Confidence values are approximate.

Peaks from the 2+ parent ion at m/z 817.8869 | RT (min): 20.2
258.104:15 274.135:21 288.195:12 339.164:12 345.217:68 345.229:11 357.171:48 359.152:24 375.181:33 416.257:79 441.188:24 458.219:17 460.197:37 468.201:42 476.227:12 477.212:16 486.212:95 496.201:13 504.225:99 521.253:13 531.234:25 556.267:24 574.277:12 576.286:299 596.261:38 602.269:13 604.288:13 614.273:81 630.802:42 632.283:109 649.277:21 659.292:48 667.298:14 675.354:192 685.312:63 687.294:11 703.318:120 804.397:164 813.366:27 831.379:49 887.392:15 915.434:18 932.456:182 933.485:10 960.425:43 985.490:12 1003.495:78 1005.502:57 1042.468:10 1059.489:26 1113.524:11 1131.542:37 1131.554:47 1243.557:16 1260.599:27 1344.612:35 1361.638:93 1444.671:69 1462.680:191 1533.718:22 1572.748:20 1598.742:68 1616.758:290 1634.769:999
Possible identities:
1. TATTEQAQEVC(cam)AGIR - high, 99%
Mods: carbamidomethylation on C11
Explained intensity: 79%
Bond coverage: 12 of 14
Measured neutral mass: 1633.759 Da
Peak annotations: 274.14 b3+, 345.23 y3+, 357.17 b4-H2O+, 359.15 internal-TEQ, 375.18 b4+, 416.26 y4+, 458.22 y8-NH3++, 460.20 internal-TTEQ, 486.21 b5-H2O+, 504.23 b5+, 576.29 y5+, 604.29 a6+, 614.27 b6-H2O+, 630.80 y11++, 632.28 b6+, 675.35 y6+, 685.31 b7-H2O+, 703.32 b7+, 804.40 y7+, 813.37 b8-H2O+, 831.38 b8+, 915.43 y8-NH3+, 932.46 y8+, 960.43 b9+, 985.49 y9-H2O+, 1003.50 y9+, 1042.47 b10-NH3+, 1059.49 b10+, 1113.52 y10-H2O+, 1131.55 y10+, 1243.56 y11-NH3+, 1260.60 y11+, 1344.61 y12-NH3+, 1361.64 y12+, 1444.67 y13-H2O+, 1462.68 y13+, 1533.72 y14+, 1634.77 parent+

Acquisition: enzyme=trypsin.